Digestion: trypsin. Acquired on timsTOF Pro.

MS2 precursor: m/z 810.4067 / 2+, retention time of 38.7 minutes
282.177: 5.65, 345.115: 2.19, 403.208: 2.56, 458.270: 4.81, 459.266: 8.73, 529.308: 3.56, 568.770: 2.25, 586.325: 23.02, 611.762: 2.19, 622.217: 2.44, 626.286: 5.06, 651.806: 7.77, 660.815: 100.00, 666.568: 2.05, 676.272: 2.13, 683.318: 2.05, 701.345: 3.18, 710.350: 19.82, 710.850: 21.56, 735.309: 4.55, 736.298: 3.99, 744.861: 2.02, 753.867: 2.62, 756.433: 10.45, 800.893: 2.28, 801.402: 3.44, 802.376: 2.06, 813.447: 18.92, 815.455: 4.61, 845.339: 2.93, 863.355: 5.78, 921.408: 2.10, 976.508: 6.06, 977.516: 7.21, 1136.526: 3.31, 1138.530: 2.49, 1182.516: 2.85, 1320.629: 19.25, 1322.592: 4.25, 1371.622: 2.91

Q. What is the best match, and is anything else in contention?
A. ISVPSC[Carbamidomethyl]YGGIGAPVSR (prob. 99%)

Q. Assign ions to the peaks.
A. 660.815 = y13++, 586.325 = y6, 710.850 = y14++ M+1, 710.350 = y14++, 1320.629 = y13, 813.447 = y9, 756.433 = y8, 651.806 = y13-H2O++, 977.516 = y10 M+1, 976.508 = y10, 282.177 = b3-H2O, 626.286 = b6-H2O, 458.270 = y4, 529.308 = y5, 801.402 = parent-H2O++, 1136.526 = y11, 701.345 = y14-H2O++, 753.867 = y15++, 568.770 = y11++, 921.408 = b9, 744.861 = y15-H2O++